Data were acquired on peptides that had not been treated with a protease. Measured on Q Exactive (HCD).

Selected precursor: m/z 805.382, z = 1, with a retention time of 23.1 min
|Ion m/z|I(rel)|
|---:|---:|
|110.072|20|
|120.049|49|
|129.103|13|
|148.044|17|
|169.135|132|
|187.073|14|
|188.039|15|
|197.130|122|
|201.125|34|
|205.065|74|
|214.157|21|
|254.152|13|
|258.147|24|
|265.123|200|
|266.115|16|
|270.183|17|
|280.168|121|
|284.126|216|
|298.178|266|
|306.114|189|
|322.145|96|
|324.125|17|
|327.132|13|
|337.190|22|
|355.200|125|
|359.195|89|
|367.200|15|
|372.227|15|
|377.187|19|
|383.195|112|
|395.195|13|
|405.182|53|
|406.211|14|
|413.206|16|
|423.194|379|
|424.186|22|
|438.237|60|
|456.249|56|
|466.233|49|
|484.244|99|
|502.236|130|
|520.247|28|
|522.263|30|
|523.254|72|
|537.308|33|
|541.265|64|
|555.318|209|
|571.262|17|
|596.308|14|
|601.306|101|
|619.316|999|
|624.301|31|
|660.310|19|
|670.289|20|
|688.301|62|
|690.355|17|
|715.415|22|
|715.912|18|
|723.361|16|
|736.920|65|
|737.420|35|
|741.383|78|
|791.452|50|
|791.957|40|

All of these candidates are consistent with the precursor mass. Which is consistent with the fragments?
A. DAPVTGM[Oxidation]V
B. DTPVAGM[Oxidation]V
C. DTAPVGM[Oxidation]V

(A)
How many b and y ions does each candidate match? 12 for A, 7 for B and 6 for C.

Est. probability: 99%
Fragment assignments: 619.316 is y6, 423.194 is y4, 298.178 is PVT internal, 284.126 is b3, 555.318 is y6-CH4SO, 265.123 is y2, 306.114 is TGM[Oxidation] internal, 169.135 is PV-CO internal, 502.236 is PVTGM[Oxidation] internal, 355.200 is a4, 197.130 is PV internal, 280.168 is PVT-H2O internal, 383.195 is b4, 601.306 is y6-H2O, 484.244 is b5, 322.145 is y3, 359.195 is y4-CH4SO, 741.383 is p-CH4SO, 205.065 is GM[Oxidation] internal, 523.254 is b6-H2O, 541.265 is b6, 688.301 is b7, 456.249 is a5, 405.182 is y4-H2O, 466.233 is b5-H2O, 201.125 is y2-CH4SO, 624.301 is b7-CH4SO, 522.263 is y5, 258.147 is y3-CH4SO, 670.289 is b7-H2O, 660.310 is a7, 690.355 is y7, 187.073 is b2